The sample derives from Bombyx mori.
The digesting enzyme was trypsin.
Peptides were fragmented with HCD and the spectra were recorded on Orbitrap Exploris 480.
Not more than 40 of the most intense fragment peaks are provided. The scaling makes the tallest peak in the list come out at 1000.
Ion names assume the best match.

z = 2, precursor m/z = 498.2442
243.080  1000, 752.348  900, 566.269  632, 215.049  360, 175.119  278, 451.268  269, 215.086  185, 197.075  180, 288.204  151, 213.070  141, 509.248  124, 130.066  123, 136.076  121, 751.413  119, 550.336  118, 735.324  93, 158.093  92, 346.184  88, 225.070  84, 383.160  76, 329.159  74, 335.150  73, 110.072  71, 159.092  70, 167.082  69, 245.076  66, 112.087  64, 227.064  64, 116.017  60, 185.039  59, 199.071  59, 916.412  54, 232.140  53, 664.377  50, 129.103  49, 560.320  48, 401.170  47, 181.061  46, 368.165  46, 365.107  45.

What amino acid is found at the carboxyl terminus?
Arginine (R)

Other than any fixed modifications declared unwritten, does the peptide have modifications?
None.

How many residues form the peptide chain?
The peptide has 8 residues.

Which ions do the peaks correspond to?
immonium R-NH3 = 112.087 | immonium Y = 136.076 | y1-NH3 = 158.093 | y1 = 175.119 | b2-H2O = 227.064 | b2 = 245.076 | y2 = 288.204 | y3 = 451.268 | y4 = 550.336 | y5 = 664.377 | y6 = 751.413

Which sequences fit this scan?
{"EDSNVYIR": "very strong"}

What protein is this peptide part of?
C-1-tetrahydrofolate synthase, cytoplasmic (101743494, A0A8R1WIE0), residues 46 to 53 (shared; other genes: 1).

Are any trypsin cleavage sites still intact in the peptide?
None were missed.